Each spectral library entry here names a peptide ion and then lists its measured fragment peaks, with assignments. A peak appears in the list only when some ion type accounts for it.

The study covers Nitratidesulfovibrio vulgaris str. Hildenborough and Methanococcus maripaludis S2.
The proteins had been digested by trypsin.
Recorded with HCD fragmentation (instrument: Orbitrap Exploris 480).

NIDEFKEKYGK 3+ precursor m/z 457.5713
102.056[0.039] = immonium E
120.081[0.164] = immonium F
129.102[0.452] = y1-H2O
130.086[0.052] = y1-NH3
136.076[0.031] = immonium Y
147.113[0.100] = y1
186.124[0.035] = y2-H2O
200.140[0.608] = a2
201.123[0.041] = internal-ID-CO
204.135[0.172] = y2
217.083[0.133] = internal-DE-CO
228.135[0.067] = b2
229.119[0.030] = internal-ID
245.077[0.195] = internal-DE
276.171[0.047] = internal-FK
367.197[0.182] = y3
376.720[0.032] = y6++
441.247[0.062] = y7-H2O++
450.254[0.266] = y7++
495.293[0.087] = y4
505.769[0.248] = y8-H2O++
514.775[0.117] = y8++
563.283[0.253] = y9-H2O++
572.288[1.000] = y9++
606.325[0.078] = y5-H2O
619.828[0.044] = y10-H2O++
624.337[0.228] = y5
628.831[0.150] = y10++
734.421[0.033] = y6-H2O
752.432[0.162] = y6
899.497[0.112] = y7
Est. probability: 0.99

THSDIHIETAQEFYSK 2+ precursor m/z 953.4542
110.071[0.108] = immonium H
129.102[0.298] = y1-H2O
136.076[0.220] = immonium Y
147.113[0.237] = y1
234.145[0.525] = y2
239.114[0.833] = b2
326.146[0.175] = b3
397.208[0.477] = y3
441.173[0.715] = b4
453.207[0.190] = internal-HSDI
526.264[0.330] = y4-H2O
536.244[0.117] = b5-H2O
544.276[0.476] = y4
554.258[0.711] = b5
617.297[0.229] = b11++
663.319[0.258] = a6
672.815[0.127] = b12-H2O++
673.317[0.344] = y5
676.824[0.147] = y11++
681.818[0.916] = b12++
691.318[0.716] = b6
733.360[0.153] = y12++
746.337[0.120] = b13-H2O++
755.356[0.498] = b13++
801.372[0.146] = y6
804.402[0.571] = b7
834.402[0.478] = y14++
836.881[0.124] = b14++
854.406[0.123] = y7-H2O
872.420[0.229] = y7
880.399[0.142] = b15++
902.938[0.311] = y15++
933.448[0.321] = b8
944.450[0.833] = parent-H2O++
973.461[0.270] = y8
1034.478[0.135] = b9
1087.518[0.109] = b10-H2O
1102.509[0.791] = y9
1105.526[0.158] = b10
1215.592[0.701] = y10
1233.584[0.165] = b11
1352.650[1.000] = y11
1362.635[0.333] = b12
1465.744[0.217] = y12
1509.677[0.277] = b13
1580.755[0.147] = y13
1667.805[0.274] = y14
Est. probability: 0.99

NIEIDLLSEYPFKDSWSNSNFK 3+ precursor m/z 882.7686
129.102[0.621] = y1-H2O
136.076[0.082] = immonium Y
183.113[0.108] = internal-LS-H2O
200.140[1.000] = a2
201.124[0.144] = internal-LS
215.140[0.063] = internal-IE-CO
228.135[0.382] = b2
229.117[0.086] = internal-ID
243.134[0.095] = internal-IE
294.181[0.067] = y2
340.148[0.090] = b3-NH3
342.202[0.079] = internal-IDL
357.178[0.276] = b3
358.163[0.086] = internal-EID
471.246[0.102] = internal-IEID
696.333[0.096] = y6
728.850[0.185] = y12++
810.382[0.150] = y13++
918.420[0.264] = y15++
969.446[0.083] = y8
974.960[0.211] = y16++
1009.518[0.063] = b9-H2O
1031.501[0.130] = y17++
1084.472[0.125] = y9
1089.021[0.283] = y18++
1145.560[0.215] = y19++
1201.071[0.110] = y20-H2O++
1210.083[0.460] = y20++
1456.695[0.270] = y12
1619.743[0.073] = y13
Est. probability: 0.99